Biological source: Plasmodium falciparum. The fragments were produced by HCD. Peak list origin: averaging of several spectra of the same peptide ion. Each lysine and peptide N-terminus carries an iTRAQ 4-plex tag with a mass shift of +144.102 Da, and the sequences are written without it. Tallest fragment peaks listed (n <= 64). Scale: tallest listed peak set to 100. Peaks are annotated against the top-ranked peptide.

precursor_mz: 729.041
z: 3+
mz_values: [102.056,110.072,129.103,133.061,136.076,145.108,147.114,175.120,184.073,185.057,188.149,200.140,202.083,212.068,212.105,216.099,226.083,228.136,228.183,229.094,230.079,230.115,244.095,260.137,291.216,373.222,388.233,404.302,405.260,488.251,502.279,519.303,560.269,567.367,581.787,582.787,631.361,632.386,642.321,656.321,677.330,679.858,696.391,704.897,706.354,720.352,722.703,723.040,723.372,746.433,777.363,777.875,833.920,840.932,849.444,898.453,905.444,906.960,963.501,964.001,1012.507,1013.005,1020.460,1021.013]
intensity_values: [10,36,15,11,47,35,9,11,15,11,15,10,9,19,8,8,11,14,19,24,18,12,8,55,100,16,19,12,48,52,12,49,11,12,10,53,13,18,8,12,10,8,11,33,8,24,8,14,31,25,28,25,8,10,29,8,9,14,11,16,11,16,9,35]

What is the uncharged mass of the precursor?
(m/z − 1.00728) × 3 = 2184.101 Da.

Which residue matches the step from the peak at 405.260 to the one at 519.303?
The step is 114.043; asparagine (N) has residue mass 114.043 and matches it.

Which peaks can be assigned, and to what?
intact tag = 145.108, internal NI-CO = 200.140, internal NI = 228.136, internal NN = 229.094, b1 = 260.137, y1 = 291.216, b2 = 373.222, y2-NH3 = 388.233, y2 = 405.260, b3 = 488.251, y3-NH3 = 502.279, y3 = 519.303, b8^2+ = 582.787, y4 = 632.386, b9^2+ = 656.321, y9-NH3^2+ = 696.391, y9^2+ = 704.897, b10^2+ = 720.352, prec-H2O^3+ = 723.040, prec-NH3^3+ = 723.372, y5 = 746.433, b12^2+ = 833.920, y12-NH3^2+ = 840.932, y12^2+ = 849.444, y13-NH3^2+ = 898.453, y13^2+ = 906.960, y14^2+ = 963.501, y14^2+ isotope = 964.001

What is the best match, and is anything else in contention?
DIDSSDKDFQNINNK
Confidence: very strong, 99%

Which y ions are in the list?
y1, y2, y3, y4, y5, y9, y12, y13 and y14.

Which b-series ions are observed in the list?
b1, b2, b3, b8, b9, b10 and b12.